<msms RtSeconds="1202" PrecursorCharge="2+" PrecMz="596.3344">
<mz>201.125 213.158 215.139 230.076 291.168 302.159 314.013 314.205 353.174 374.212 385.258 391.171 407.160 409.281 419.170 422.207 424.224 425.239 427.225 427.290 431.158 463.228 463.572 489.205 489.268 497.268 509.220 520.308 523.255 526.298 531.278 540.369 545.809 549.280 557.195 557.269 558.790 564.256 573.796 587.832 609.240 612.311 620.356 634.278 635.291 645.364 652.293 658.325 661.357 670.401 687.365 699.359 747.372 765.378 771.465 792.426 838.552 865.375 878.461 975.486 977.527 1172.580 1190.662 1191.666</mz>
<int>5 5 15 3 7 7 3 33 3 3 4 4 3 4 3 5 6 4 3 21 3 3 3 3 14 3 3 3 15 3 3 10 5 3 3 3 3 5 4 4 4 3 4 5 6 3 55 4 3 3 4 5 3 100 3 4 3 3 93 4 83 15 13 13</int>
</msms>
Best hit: TIVLLETMSGK
Estimated probability: 0.99
Calculated mass: 1190.6581 Da
Precursor mass error: -3.2 ppm
Share of listed intensity explained: 72%
Cleavages seen: 8 of 10
Protein: Probable endonuclease 4 (nfo, B2UQE3)
Residues: 137-147
Taxon: Akkermansia muciniphila
Order not shown by the fragments: S9-K11
Fragment ions: int. IV 213.158 | b2 215.139 | y3 291.168 | b3 314.205 | b4-H2O 409.281 | y4 422.207 | b4 427.290 | y9^2 489.268 | y5 523.255 | b5 540.369 | y10^2 545.809 | y6-H2O 634.278 | y6 652.293 | y7-H2O 747.372 | y7 765.378 | y8 878.461 | y9 977.527 | precursor 1191.666

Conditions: Organism(s): Akkermansia muciniphila ATCC BAA-835. Protein digestion was performed with trypsin. Source instrument: timsTOF Pro.